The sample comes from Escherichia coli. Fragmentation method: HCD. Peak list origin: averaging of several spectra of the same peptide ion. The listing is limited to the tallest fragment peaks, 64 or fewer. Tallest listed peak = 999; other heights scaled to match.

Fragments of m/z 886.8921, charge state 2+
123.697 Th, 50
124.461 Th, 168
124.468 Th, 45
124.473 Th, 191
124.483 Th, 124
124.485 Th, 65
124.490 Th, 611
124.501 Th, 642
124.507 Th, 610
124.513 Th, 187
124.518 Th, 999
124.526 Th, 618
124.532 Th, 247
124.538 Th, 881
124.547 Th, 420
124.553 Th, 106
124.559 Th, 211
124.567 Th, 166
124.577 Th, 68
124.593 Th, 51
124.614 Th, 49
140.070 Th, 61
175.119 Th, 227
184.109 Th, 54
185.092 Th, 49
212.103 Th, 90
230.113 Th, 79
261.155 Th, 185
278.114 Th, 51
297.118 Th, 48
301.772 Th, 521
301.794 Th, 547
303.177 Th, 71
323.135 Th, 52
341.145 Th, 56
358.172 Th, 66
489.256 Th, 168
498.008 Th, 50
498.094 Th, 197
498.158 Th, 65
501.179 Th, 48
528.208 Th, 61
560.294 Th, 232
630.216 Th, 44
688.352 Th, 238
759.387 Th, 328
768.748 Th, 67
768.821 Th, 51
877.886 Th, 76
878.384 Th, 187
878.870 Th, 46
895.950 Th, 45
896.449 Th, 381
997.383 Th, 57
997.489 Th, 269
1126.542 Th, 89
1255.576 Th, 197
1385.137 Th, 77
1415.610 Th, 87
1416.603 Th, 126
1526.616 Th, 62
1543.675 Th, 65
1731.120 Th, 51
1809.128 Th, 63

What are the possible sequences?
* QTQC[Carbamidomethyl]EETHAQAWQR [0.99]

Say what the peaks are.
  896.449 y7
  759.387 y6
  997.489 y8
  688.352 y5
  560.294 y4
  175.119 y1
  1255.576 y10
  878.384 precursor-17^2+
  489.256 y3
  1416.603 y11 iso1
  212.103 b2-18
  1126.542 y9
  1415.610 y11
  230.113 b2
  877.886 precursor-18^2+
  303.177 y2
  358.172 b3
  1543.675 y12
  341.145 b3-17
  501.179 b4-17
  630.216 b5-17

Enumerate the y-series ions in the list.
y1, y2, y3, y4, y5, y6, y7, y8, y9, y10, y11 and y12.

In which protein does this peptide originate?
Tat proofreading chaperone DmsD (dmsD, P69853), residues 61 to 74.

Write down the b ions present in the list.
b2 and b3.